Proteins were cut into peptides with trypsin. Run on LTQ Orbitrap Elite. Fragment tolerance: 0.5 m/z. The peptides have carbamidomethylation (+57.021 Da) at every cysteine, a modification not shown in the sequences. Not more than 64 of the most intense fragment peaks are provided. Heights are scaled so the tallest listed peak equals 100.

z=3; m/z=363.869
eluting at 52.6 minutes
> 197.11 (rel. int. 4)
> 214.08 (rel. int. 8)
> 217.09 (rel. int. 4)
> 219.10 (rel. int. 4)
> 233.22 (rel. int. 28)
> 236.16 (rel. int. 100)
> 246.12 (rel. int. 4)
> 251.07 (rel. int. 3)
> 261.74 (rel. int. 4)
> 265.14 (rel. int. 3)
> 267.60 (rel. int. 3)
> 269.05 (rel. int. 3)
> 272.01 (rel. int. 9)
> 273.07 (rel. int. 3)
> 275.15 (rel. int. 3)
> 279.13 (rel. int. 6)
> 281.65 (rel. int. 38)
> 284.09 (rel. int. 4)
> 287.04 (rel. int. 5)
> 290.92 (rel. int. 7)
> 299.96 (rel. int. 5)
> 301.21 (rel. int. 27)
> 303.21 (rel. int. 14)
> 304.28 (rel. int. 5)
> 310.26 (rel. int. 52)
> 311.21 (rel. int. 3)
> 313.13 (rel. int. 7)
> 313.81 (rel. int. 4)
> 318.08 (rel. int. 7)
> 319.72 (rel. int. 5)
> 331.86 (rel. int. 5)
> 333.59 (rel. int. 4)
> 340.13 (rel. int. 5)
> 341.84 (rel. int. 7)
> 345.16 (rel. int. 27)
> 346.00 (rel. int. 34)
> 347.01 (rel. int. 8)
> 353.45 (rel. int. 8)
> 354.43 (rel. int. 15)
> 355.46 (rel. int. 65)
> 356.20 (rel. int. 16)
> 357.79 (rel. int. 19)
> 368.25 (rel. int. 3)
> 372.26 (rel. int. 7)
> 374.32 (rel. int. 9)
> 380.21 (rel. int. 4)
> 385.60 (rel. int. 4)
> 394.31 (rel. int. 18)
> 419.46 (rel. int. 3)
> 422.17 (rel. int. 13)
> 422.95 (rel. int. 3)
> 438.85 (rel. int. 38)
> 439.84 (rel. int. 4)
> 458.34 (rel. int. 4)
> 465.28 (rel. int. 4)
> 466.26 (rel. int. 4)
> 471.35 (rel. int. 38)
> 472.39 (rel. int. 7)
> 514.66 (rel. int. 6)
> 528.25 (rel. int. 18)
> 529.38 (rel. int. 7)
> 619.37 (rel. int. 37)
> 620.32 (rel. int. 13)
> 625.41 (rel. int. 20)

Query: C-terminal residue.
That is arginine (R).

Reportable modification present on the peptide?
None to report.

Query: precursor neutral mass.
1088.585 Da; that is (m/z − 1.00728) times 3.

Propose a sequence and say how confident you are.
GRPGPPGPAGAR (confidence 99%)

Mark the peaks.
236.16 y(5)++, 310.26 b(7)++, 471.35 y(5), 438.85 y(10)++, 281.65 b(6)++, 619.37 b(7), 233.22 b(5)++, 345.16 y(11)+++, 301.21 b(7)-H2O++, 625.41 y(7), 528.25 y(6), 394.31 b(9)++, 356.20 y(4)-H2O, 303.21 y(3), 620.32 b(7) M+1, 374.32 y(4), 214.08 b(2), 529.38 y(6) M+1, 472.39 y(5) M+1, 465.28 b(5), 246.12 y(2), 368.25 b(4)

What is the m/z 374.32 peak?
m/z 374.32 = y(4); the last 4 residues (AGAR), charge 1+.

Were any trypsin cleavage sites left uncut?
None were missed.